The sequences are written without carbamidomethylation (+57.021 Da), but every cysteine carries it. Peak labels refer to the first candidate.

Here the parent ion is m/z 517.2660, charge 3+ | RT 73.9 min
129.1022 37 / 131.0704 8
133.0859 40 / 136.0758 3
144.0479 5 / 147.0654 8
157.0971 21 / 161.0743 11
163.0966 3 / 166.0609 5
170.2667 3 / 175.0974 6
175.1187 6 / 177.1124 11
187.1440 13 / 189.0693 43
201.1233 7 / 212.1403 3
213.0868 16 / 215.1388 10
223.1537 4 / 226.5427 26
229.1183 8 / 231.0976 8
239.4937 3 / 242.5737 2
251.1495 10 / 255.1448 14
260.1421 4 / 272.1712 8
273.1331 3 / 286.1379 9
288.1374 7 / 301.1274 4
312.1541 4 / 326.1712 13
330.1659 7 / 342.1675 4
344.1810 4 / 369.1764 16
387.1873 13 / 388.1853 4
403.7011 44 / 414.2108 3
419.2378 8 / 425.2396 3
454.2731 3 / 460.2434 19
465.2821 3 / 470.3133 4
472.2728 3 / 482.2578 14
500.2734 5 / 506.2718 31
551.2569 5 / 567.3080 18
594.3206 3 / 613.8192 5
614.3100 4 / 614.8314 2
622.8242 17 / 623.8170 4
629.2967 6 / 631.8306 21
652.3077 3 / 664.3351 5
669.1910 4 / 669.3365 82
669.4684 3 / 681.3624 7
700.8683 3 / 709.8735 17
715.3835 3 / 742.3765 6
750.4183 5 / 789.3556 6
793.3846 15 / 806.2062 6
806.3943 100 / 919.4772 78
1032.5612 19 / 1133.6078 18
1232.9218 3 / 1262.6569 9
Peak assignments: {"129.1022": "int. GV-CO", "136.0758": "imm. Y", "157.0971": "int. GV", "161.0743": "a2", "175.1187": "y1", "187.1440": "int. TI-CO", "189.0693": "b2", "201.1233": "int. VE-CO", "213.0868": "int. ET-H2O", "215.1388": "int. TI", "223.1537": "int. IH-CO", "229.1183": "int. VE", "231.0976": "int. ET", "251.1495": "int. IH", "255.1448": "y2-NH3", "260.1421": "a3", "272.1712": "y2", "273.1331": "int. HY-CO", "286.1379": "int. GVE", "288.1374": "b3", "301.1274": "int. HY", "312.1541": "int. VET-H2O", "326.1712": "int. ETI-H2O", "330.1659": "int. VET", "344.1810": "int. ETI", "387.1873": "int. GVET", "403.7011": "y6++", "414.2108": "int. IHY", "419.2378": "y3", "460.2434": "y7++", "465.2821": "int. TIIH", "506.2718": "y4", "567.3080": "y9++", "622.8242": "y10-H2O++", "631.8306": "y10++", "652.3077": "y5-NH3", "669.3365": "y5", "681.3624": "y11++", "700.8683": "y12-H2O++", "709.8735": "y12++", "806.3943": "y6", "919.4772": "y7", "1032.5612": "y8", "1133.6078": "y9", "1262.6569": "y10"}
Call: MGVETIIHYSFPR
Confidence: 0.99
Elemental formula: C71H108N18O19S | Error: +0.2 ppm | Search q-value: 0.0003 | Taxon: Fervidobacterium changbaicum | Observed mass: 1548.776 Da

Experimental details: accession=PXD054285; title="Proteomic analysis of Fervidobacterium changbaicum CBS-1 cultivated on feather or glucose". The sample is from Fervidobacterium changbaicum. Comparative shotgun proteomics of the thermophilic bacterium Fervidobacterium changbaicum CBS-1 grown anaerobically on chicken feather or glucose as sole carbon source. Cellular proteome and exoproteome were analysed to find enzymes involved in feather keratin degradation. Sample conditions: strain: CBS-1; genome: CP026721. Protease: trypsin. Tandem mass spectra were obtained on Orbitrap Exploris 480.